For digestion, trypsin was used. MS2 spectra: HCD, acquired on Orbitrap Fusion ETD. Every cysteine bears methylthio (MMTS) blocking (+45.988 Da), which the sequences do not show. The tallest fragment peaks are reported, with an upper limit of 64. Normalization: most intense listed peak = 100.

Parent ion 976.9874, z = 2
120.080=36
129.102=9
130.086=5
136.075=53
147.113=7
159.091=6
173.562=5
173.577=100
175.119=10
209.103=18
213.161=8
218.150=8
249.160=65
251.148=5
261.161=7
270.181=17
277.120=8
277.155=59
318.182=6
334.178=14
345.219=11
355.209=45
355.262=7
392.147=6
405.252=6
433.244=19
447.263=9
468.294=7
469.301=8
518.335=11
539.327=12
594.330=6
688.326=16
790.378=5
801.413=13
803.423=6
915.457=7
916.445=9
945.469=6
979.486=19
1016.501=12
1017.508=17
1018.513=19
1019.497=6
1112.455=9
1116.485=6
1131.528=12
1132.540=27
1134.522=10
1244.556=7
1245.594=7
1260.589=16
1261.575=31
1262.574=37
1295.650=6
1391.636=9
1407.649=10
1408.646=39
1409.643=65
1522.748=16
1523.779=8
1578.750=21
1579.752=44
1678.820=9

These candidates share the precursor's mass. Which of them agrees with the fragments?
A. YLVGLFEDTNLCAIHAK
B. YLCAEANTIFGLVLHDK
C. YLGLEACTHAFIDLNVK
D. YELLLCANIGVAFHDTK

Answer: A
Matched b and y ion counts: 13 for A, 2 for B, 4 for C and 1 for D.

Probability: 0.98
Annotated peaks: 147.113 = y1 | 218.150 = y2 | 355.209 = y3 | 468.294 = y4 | 539.327 = y5 | 688.326 = y6 | 801.413 = y7 | 915.457 = y8 | 1016.501 = y9 | 1131.528 = y10 | 1407.649 = y12 | 277.155 = b2 | 433.244 = b4 | 129.102 = y1-H2O | 130.086 = y1-NH3 | 249.160 = a2 | 405.252 = a4 | 270.181 = internal LVG | 318.182 = internal GLF | 392.147 = internal FED | 120.080 = immonium F | 136.075 = immonium Y